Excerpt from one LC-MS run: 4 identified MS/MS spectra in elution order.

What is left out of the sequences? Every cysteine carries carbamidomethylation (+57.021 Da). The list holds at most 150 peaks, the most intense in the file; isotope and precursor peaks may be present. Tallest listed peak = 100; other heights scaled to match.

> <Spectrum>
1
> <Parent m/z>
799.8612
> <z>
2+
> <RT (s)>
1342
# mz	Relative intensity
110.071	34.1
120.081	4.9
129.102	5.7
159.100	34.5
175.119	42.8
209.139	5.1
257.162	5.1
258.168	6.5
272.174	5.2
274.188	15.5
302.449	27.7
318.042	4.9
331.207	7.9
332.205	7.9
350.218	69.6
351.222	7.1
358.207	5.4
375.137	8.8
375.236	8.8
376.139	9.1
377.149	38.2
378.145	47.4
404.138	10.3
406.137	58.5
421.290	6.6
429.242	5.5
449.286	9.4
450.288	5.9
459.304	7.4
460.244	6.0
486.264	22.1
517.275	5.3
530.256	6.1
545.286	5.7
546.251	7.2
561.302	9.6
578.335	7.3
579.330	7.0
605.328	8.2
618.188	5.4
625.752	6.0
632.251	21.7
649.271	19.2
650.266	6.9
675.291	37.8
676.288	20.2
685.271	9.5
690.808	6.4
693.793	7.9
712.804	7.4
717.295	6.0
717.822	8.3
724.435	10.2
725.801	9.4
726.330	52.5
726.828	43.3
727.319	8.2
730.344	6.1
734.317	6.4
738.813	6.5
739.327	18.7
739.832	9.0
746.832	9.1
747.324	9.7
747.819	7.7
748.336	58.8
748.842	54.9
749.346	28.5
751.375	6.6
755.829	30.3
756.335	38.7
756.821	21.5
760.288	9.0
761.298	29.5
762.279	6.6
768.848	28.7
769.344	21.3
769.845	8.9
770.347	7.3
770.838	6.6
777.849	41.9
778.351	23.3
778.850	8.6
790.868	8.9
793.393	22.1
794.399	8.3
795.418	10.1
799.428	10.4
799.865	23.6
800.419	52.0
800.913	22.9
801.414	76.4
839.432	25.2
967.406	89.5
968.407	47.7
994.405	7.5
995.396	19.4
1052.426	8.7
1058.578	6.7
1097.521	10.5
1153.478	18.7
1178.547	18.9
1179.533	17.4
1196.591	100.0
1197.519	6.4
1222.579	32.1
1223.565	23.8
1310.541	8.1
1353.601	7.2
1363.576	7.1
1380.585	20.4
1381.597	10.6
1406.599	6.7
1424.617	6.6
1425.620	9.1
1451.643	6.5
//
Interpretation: LVHVEEPHTETVR plus an iron(III) ion in place of three protons (+52.911 Da), site not determined, probability 90%
Protein: Alpha-2-macroglobulin (A2M, P01023)
Precursor neutral mass: 1597.708 Da
Fragment assignments: immonium H = 110.071, y1 = 175.119, y2-NH3 = 257.162, y2 = 274.188, b3-H2O = 332.205, b3 = 350.218, b3 13C = 351.222, y3-NH3 = 358.207, y3 = 375.236, a4 = 421.290, b4 = 449.286, b4 13C = 450.288, y4-H2O = 486.264, b5 = 578.335, y5 = 605.328, y11-NH3^2 = 685.271, y11^2 = 693.793, b12^2 = 712.804, y12-H2O^2 = 734.317, b6 = 760.288, precursor-H2O^2 = 790.868, precursor^2 = 799.865, y7 = 839.432, b8 = 994.405, b12-H2O = 1406.599, b12 = 1424.617, b12 13C = 1425.620

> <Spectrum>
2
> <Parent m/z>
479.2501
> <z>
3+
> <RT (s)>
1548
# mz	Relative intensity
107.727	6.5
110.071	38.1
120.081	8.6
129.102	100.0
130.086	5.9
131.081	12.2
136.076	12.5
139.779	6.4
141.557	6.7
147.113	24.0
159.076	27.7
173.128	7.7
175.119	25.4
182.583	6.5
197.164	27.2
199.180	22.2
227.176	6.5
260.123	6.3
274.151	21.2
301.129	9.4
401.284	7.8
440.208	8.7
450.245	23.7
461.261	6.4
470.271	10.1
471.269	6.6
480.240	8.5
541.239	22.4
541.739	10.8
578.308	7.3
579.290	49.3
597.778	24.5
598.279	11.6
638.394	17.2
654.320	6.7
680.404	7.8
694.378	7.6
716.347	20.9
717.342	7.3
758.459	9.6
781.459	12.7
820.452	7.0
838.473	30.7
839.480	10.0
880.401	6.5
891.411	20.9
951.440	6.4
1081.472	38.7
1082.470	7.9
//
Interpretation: KIISDYHQ[+0.9840]QFR, probability 98%
Mods: deamidation on Q8
Mass error: +2.0 ppm
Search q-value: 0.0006
Protein: Apolipoprotein B-100 (APOB, P04114)
Precursor neutral mass: 1434.728 Da
Fragment assignments: immonium H = 110.071, immonium F = 120.081, immonium Y = 136.076, y1 = 175.119, y6^2 = 440.208, y3 = 450.245, y8^2 = 541.239, y8^2 13C = 541.739, y4 = 579.290, y9^2 = 597.778, y9^2 13C = 598.279, y10^2 = 654.320, y5 = 716.347, y8 = 1081.472, y8 13C = 1082.470

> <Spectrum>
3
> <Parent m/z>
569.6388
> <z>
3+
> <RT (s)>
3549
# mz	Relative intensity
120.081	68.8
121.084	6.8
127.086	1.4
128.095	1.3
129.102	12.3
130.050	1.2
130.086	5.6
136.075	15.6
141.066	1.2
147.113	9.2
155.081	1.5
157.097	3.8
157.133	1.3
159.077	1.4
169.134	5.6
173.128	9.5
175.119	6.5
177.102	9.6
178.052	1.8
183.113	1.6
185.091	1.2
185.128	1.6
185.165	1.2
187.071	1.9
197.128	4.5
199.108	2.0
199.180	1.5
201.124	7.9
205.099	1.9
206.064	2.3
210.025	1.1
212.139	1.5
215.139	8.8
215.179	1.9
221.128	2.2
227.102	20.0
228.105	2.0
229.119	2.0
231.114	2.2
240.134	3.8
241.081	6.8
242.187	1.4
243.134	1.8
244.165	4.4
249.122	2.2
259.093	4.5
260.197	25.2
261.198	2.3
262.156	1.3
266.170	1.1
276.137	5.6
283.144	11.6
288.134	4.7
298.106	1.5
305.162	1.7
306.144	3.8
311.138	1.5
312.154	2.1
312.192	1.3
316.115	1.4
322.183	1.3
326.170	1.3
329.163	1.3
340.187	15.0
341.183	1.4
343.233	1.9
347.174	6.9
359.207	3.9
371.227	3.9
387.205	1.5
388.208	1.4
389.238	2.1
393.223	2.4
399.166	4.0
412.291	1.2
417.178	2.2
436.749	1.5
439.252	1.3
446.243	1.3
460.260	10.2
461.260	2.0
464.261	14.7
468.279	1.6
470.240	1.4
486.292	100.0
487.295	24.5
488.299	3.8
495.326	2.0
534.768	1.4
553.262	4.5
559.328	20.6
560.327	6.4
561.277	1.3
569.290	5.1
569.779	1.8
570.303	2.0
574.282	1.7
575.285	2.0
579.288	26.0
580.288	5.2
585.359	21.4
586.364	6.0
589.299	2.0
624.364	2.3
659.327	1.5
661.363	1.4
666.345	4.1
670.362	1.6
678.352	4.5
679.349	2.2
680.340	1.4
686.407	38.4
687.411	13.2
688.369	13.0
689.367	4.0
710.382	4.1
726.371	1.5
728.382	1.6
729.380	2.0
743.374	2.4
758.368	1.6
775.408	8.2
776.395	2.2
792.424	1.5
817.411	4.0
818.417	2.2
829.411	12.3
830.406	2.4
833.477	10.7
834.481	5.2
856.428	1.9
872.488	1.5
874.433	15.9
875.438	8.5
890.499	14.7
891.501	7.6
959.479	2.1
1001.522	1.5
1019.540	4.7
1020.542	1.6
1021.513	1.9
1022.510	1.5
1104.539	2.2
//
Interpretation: M[+15.9949]KALVEQ[+0.9840]GFTVPEIK, probability 99%
Mods: oxidation on M1 and deamidation on Q7
Mass error: -0.9 ppm
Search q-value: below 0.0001
Protein: Apolipoprotein B-100 (APOB, P04114)
Precursor neutral mass: 1705.895 Da
Fragment assignments: immonium F = 120.081, immonium F 13C = 121.084, y1-H2O = 129.102, y1-NH3 = 130.086, y1 = 147.113, internal-AL-CO = 157.133, internal-Q[+0.9840]G-CO = 159.077, internal-VP-CO = 169.134, internal-TV-CO = 173.128, internal-GF-CO = 177.102, internal-TV-H2O = 183.113, internal-AL = 185.128, internal-Q[+0.9840]G = 187.071, internal-VP = 197.128, internal-PE-CO = 199.108, internal-TV = 201.124, internal-GF = 205.099, b2-CH4SO = 212.139, internal-EI-CO = 215.139, internal-FT-CO = 221.128, internal-PE = 227.102, internal-PE 13C = 228.105, internal-VE = 229.119, internal-FT-H2O = 231.114, internal-EQ[+0.9840]-H2O = 241.081, y2-H2O = 242.187, internal-EI = 243.134, internal-FT = 249.122, internal-EQ[+0.9840] = 259.093, y2 = 260.197, y2 13C = 261.198, b2 = 276.137, internal-GFT-H2O = 288.134, internal-EQ[+0.9840]G-H2O = 298.106, internal-GFT = 306.144, internal-EQ[+0.9840]G = 316.115, internal-VPE = 326.170, b3-H2O = 329.163, internal-PEI = 340.187, b3 = 347.174, y3-H2O = 371.227, y3 = 389.238, internal-KALV = 412.291, y8-H2O^2 = 436.749, internal-VPEI = 439.252, b4 = 460.260, b4 13C = 461.260, y4-H2O = 468.279, y4 = 486.292, y4 13C = 487.295, y4 13C2 = 488.299, b5-CH4SO = 495.326, b10-NH3^2 = 553.262, b5 = 559.328, b5 13C = 560.327, y5 = 585.359, y5 13C = 586.364, b6-H2O = 670.362, y6 = 686.407, y6 13C = 687.411, b6 = 688.369, b6 13C = 689.367, b7 = 817.411, b7 13C = 818.417, y7 = 833.477, y7 13C = 834.481, b8-H2O = 856.428, y8-H2O = 872.488, b8 = 874.433, b8 13C = 875.438, y8 = 890.499, y8 13C = 891.501, y9-H2O = 1001.522, y9 = 1019.540, y9 13C = 1020.542, b10-H2O = 1104.539

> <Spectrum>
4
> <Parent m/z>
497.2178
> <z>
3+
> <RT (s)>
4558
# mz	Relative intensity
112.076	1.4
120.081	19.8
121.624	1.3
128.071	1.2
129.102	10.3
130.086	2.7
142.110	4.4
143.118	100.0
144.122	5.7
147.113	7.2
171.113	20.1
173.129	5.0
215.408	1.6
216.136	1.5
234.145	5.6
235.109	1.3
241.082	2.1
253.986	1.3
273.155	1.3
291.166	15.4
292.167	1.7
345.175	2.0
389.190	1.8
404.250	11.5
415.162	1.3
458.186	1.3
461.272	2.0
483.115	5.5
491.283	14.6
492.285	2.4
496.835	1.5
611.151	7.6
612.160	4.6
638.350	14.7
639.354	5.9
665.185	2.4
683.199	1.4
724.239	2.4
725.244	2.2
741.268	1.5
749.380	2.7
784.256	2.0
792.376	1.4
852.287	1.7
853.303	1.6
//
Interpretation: GLEEELQFSLGSK and an iron(III) ion in place of three protons (+52.911 Da), position not fixed by the fragments, probability 90%
Precursor neutral mass: 1488.632 Da
Fragment assignments: immonium F = 120.081, y1-H2O = 129.102, y1-NH3 = 130.086, a2 = 143.118, a2 13C = 144.122, y1 = 147.113, b2 = 171.113, y2-H2O = 216.136, y2 = 234.145, internal-FS = 235.109, y3-H2O = 273.155, y3 = 291.166, y3 13C = 292.167, internal-SLGS = 345.175, y4 = 404.250, y5 = 491.283, y5 13C = 492.285, b5 = 611.151, b5 13C = 612.160, y6 = 638.350, y6 13C = 639.354, b6 = 724.239, b6 13C = 725.244, y7-NH3 = 749.380, b7 = 852.287

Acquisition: Species sampled: Homo sapiens. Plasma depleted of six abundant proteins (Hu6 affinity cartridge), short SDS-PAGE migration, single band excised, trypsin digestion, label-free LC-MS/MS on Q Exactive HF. Sample details: material: depleted plasma; treatment: adalimumab; clinical group: axial spondyloarthritis, responder. The protein sample was treated with trypsin for digestion. Instrument = Q Exactive HF.